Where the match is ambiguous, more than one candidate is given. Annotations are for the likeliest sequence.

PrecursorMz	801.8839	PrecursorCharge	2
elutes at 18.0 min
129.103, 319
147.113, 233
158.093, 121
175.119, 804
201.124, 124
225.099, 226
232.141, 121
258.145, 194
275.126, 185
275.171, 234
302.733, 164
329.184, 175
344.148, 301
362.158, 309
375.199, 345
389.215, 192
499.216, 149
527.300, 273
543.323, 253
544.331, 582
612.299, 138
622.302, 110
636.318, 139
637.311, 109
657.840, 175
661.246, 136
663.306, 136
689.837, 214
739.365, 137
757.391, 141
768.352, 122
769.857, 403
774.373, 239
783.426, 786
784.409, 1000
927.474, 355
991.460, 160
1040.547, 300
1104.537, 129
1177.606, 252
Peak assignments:
175.119 y1
991.460 y10
1104.537 y11
689.837 y13 2+
225.099 b2
362.158 b3
499.216 b4
612.299 b5
158.093 y1-NH3
1040.547 y11-CH4SO
1177.606 y12-CH4SO
657.840 y13-CH4SO 2+
344.148 b3-H2O
Matches:
1. SHHHIGGNAALM(ox)ADR 90%
PTMs: oxidation on M12; Elemental formula: C65H103N25O21S; Monoisotopic mass: 1601.7481 Da; Explained intensity: 31%; Bond coverage: 5 of 14; Protein match: Probable ADP-dependent glucokinase (C50D2.7, Q86S40); Species: Caenorhabditis elegans; Neutral mass: 1601.753 Da; Order taken from the database: S1-H2, G6-D14

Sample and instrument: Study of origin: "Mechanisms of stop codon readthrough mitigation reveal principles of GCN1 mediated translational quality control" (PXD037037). The study covers Caenorhabditis elegans and Homo sapiens. Protease used: trypsin. Instrument: Q Exactive HF; fragmentation: HCD.